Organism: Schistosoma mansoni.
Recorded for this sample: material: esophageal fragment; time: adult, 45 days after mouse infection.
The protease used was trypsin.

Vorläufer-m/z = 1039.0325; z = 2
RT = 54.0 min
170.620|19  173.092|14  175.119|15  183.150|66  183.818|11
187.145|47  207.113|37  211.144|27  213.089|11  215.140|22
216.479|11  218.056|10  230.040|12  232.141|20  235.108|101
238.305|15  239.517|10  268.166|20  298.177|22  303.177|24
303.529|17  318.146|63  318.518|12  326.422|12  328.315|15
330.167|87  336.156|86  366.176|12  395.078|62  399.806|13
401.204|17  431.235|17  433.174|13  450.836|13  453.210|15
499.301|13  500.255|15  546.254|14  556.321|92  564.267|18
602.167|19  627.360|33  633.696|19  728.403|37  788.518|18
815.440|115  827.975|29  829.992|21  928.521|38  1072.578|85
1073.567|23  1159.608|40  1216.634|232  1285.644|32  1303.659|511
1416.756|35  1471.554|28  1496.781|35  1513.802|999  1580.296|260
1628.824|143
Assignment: unassigned